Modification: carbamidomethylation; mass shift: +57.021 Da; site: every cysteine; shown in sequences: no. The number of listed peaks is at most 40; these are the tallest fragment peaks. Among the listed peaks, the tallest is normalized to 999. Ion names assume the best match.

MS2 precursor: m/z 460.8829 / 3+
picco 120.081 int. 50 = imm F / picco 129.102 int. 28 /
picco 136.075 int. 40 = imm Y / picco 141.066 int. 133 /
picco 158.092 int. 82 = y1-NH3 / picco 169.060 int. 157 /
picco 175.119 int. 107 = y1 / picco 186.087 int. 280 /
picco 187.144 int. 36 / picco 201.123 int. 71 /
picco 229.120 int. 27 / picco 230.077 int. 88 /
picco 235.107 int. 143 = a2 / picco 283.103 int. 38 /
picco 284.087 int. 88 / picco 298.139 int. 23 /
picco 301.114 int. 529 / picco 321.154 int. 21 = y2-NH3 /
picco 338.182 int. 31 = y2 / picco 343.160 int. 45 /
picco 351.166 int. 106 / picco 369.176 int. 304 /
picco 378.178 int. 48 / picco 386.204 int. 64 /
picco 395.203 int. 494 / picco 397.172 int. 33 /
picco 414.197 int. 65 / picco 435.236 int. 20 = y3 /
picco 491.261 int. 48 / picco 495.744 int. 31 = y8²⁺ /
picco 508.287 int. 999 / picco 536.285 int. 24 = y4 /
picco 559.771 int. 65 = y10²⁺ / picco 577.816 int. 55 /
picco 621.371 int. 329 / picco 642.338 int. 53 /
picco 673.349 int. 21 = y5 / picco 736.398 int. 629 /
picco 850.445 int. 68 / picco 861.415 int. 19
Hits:
1) DFGAGPYHTPYR [90%]
Modifications: none | Molecular formula: C64H85N17O18 | Calculated monoisotopic mass: 1379.6258 Da | Precursor mass error: +0.7 ppm | Matched intensity: 12% | Bonds covered: 7 of 11 | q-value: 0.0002 | Measured neutral mass: 1379.627 Da | Stretches of unproven order: D1-F2, G3-A4, G5-Y7
Probably co-isolated: ANDILGYR (2+), giving 186.09: b2, 301.11: b3, 395.20: y3, 414.20: b4, 508.29: y4, 621.37: y5, 736.40: y6, 850.45: y7

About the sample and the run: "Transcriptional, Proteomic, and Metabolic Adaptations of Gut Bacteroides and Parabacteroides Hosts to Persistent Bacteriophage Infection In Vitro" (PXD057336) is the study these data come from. The digest was prepared with trypsin. Spectra were recorded on Orbitrap Exploris 480 using HCD fragmentation.